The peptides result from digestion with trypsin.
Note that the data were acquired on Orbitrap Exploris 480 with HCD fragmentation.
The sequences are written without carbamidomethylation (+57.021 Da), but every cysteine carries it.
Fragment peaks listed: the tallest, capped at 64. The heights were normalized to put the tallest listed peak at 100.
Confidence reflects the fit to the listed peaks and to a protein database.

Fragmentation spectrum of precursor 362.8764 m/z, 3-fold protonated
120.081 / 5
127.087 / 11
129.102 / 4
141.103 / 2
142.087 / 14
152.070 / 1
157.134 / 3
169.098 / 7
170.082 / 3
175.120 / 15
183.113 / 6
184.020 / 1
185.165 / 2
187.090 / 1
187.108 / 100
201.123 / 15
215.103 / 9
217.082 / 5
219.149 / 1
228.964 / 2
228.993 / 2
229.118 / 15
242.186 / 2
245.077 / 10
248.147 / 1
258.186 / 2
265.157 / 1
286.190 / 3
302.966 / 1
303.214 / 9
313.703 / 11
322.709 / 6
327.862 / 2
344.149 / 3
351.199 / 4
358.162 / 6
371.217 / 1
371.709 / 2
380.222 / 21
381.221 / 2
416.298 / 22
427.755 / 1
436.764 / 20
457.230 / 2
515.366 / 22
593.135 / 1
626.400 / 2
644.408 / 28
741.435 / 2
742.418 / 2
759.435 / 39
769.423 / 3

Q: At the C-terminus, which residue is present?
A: R, that is, arginine.

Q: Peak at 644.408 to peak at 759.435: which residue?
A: gap=115.027; residue=aspartate (D); residue mass=115.027

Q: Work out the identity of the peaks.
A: y1+ +R 175.120, y2+ +K 303.214, y3+ +I 416.298, y4+ +V 515.366, y4++ 258.186, y5+ +E 644.408, y5++ 322.709, y6+ +D 759.435, y6++ 380.222, y7++ +L 436.764, b2+ +DV 215.103, y2-NH3+ 286.190, y5-H2O+ 626.400, y5-H2O++ 313.703, y6-H2O++ 371.217, y6-NH3++ 371.709, y7-H2O++ 427.755, a2+ 187.108, int LD-CO 201.123, int DE-CO 217.082, int LD 229.118, int IK 242.186, int DE 245.077, int LDE 358.162, int VLDE 457.230

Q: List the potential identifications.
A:
  DVLDEVIKR 99%

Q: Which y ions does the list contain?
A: y1, y2, y3, y4, y5, y6 and y7.

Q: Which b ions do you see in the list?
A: b2.

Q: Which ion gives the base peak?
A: The ion at m/z 187.108 is a2+, corresponding to the first 2 residues (DV), charge 1+, minus CO.

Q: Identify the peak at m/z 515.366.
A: m/z 515.366 is y4+: the last 4 residues (VIKR), charge 1+.